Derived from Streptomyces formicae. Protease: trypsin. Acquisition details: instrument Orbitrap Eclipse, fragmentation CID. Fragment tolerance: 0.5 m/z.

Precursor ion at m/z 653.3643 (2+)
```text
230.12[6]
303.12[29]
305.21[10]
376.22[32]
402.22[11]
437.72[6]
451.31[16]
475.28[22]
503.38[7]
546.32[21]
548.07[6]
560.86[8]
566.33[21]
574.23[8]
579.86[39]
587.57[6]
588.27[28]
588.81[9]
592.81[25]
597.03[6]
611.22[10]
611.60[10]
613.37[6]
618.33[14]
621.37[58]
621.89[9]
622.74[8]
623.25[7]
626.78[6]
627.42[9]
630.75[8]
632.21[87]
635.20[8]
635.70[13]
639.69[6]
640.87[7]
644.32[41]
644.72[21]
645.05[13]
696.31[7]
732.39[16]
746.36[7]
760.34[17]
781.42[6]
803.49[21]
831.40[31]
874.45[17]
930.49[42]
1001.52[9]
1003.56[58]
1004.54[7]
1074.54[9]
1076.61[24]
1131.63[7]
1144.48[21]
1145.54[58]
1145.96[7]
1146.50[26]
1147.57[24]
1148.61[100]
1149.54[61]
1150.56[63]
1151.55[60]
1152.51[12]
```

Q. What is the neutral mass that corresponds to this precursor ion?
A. First m/z − 1.00728, then × 2: 1304.714 Da.

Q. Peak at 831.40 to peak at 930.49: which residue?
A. The residue mass of valine (V) is 99.07, which matches the gap of 99.09.

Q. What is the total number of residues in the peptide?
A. The peptide has 10 residues.

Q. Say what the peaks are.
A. 303.12 [y3], 376.22 [b1], 475.28 [b2], 503.38 [y5], 546.32 [b3], 574.23 [y6], 644.32 [parent-H2O++], 732.39 [b4], 760.34 [y7], 803.49 [b5], 831.40 [y8], 874.45 [b6], 930.49 [y9], 1003.56 [b7], 1004.54 [b7 iso1], 1074.54 [b8], 1131.63 [b9]

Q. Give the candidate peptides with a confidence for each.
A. (+304.21)-AVAWAAEAGR - almost certain

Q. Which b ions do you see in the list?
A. b1, b2, b3, b4, b5, b6, b7, b8 and b9.

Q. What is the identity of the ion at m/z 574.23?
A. You are looking at y6 at m/z 574.23, which corresponds to the last 6 residues (AAEAGR), charge 1+.

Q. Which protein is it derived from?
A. Uncharacterized protein (KY5_4965, A0A291QEV2), residues 124 to 133.

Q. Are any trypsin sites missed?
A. None were missed.